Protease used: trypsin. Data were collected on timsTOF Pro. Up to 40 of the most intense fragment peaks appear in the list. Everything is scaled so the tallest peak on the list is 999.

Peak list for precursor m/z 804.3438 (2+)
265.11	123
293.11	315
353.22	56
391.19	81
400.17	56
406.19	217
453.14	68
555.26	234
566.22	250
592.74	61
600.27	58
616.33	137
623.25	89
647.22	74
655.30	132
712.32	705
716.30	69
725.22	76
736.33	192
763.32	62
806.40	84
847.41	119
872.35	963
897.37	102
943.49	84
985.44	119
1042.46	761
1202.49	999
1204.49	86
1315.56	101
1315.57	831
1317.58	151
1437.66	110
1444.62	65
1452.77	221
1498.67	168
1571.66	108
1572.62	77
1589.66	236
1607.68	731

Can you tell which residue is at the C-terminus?
R, arginine.

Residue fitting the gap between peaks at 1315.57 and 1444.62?
Taking the difference yields 129.05, in agreement with glutamate (E), residue mass 129.04.

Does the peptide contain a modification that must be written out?
Yes, report carbamidomethylation on C4 and carbamidomethylation on C7.

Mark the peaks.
[(391.19, "y3 +SER"), (655.30, "y5 +TY"), (712.32, "y6 +G"), (872.35, "y7 +C[Carbamidomethyl]"), (985.44, "y8 +L"), (1042.46, "y9 +G"), (1202.49, "y10 +C[Carbamidomethyl]"), (1315.57, "y11 +L"), (1444.62, "y12 +E"), (293.11, "b2 +YE"), (406.19, "b3 +L"), (566.22, "b4 +C[Carbamidomethyl]"), (623.25, "b5 +G"), (736.33, "b6 +L"), (592.74, "y10-H2O²⁺"), (265.11, "a2"), (1607.68, "parent")]

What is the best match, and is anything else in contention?
YELC[Carbamidomethyl]GLC[Carbamidomethyl]GTYSER (99%)

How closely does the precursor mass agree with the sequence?
The calculated value is m/z 804.3451, and the resulting error is -1.6 ppm.

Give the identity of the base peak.
Peak at m/z 1202.49, assigned y10: the last 10 residues (CGLCGTYSER), charge 1+.

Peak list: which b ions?
b2, b3, b4, b5 and b6.